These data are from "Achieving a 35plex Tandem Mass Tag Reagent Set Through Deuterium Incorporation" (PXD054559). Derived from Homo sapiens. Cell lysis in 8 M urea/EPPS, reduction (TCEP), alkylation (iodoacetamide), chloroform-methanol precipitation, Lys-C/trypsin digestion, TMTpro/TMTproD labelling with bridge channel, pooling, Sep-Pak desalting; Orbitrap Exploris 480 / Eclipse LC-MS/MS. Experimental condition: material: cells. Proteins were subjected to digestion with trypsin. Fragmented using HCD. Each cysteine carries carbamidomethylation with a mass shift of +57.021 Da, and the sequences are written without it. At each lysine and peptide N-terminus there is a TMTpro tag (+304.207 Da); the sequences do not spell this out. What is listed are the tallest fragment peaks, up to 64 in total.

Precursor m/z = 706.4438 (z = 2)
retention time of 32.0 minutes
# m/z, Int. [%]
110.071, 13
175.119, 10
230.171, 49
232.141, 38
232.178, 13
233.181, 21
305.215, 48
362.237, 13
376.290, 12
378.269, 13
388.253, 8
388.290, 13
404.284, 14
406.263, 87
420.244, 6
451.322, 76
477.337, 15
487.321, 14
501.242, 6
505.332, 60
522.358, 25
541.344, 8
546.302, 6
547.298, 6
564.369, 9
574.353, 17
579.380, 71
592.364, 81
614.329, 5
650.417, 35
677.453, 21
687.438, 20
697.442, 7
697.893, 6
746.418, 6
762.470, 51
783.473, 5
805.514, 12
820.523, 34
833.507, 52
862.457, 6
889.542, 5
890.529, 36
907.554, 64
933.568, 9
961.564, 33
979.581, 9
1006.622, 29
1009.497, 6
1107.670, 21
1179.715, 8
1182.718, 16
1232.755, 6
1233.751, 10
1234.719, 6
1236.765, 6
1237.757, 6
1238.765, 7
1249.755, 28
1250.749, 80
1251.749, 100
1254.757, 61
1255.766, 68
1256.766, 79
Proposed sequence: TVSLGAGAK
Probability: 99%
Modifications: only the fixed ones
Share of listed intensity explained: 53%
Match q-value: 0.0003
Protein: Nucleophosmin (NPM1, P06748)
Position in protein: 46-54
Organism: Homo sapiens
Observed mass: 1410.873 Da
Order taken from the database: L4-G5
Assigned peaks:
  451.322 y1
  522.358 y2
  579.380 y3
  650.417 y4
  820.523 y6
  907.554 y7
  1006.622 y8
  406.263 b1
  505.332 b2
  592.364 b3
  762.470 b5
  833.507 b6
  890.529 b7
  961.564 b8
  889.542 y7-H2O
  487.321 b2-H2O
  574.353 b3-H2O
  687.438 b4-H2O
  378.269 a1
  477.337 a2
  564.369 a3
  805.514 a6
  933.568 a8
  697.442 parent-H2O 2+
  305.215 tag ion